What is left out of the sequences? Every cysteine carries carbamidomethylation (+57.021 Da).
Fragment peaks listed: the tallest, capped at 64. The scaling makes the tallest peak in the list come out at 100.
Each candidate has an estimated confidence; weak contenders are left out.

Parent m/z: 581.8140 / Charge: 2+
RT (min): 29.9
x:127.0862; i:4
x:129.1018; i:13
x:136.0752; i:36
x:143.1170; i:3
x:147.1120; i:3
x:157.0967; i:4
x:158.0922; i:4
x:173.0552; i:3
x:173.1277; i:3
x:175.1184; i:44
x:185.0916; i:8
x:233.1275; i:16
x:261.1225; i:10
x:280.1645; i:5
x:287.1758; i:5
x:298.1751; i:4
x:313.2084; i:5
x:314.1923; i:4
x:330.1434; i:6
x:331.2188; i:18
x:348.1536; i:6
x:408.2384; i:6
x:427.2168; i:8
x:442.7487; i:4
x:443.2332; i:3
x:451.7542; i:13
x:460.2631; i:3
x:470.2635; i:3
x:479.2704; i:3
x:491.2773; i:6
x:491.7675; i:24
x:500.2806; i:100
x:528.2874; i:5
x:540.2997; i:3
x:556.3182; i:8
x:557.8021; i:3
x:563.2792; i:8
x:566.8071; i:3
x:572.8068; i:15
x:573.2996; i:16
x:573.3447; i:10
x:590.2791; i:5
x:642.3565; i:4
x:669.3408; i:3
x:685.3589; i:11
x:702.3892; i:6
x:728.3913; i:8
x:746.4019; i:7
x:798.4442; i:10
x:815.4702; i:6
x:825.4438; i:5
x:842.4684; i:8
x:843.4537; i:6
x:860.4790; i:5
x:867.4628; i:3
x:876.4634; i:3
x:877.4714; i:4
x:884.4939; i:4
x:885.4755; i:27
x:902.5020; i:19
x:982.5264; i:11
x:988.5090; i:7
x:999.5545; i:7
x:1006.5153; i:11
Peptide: YPSLELERR, 99%
Molecular formula: C51H83N15O16; Mass error: -0.7 ppm; Share of listed intensity explained: 81%; Backbone bonds with an ion: 8 of 8; Source protein: Heterochromatin protein 1-binding protein 3 (HP1BP3, Q5SSJ5); Position in protein: 191-199; Species: Homo sapiens; Observed mass: 1161.613 Da; Residues whose order the peaks leave open: none
Identified fragments: 136.0752 (imm. Y); 157.0967 (internal PS-CO); 158.0922 (y1-NH3); 175.1184 (y1); 185.0916 (internal PS); 233.1275 (a2); 261.1225 (b2); 280.1645 (internal PSL-H2O); 287.1758 (y4(2+)); 298.1751 (internal PSL); 313.2084 (y2-H2O); 314.1923 (y2-NH3); 330.1434 (b3-H2O); 331.2188 (y2); 348.1536 (b3); 408.2384 (y6(2+)); 427.2168 (internal PSLE); 442.7487 (y7-H2O(2+)); 451.7542 (y7(2+)); 460.2631 (y3); 491.2773 (y8-H2O(2+)); 491.7675 (y8-NH3(2+)); 500.2806 (y8(2+)); 540.2997 (internal PSLEL); 556.3182 (y4-NH3); 572.8068 (precursor-H2O(2+)); 573.2996 (precursor-NH3(2+)); 573.3447 (y4); 590.2791 (b5); 669.3408 (internal PSLELE); 685.3589 (b6-H2O); 702.3892 (y5); 798.4442 (y6-NH3); 815.4702 (y6); 884.4939 (y7-H2O); 885.4755 (y7-NH3); 902.5020 (y7); 982.5264 (y8-NH3); 988.5090 (b8); 999.5545 (y8)

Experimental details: Origin (species): Homo sapiens. Conditions of this sample: clinical group: histologically normal; time: fetal; material: testis; extract: basic reversed-phase peptide fractionation; method: basic reversed-phase fractionation, LTQ Orbitrap Elite; fraction: 21. Proteolysis: trypsin. The peptide ions were fragmented by HCD.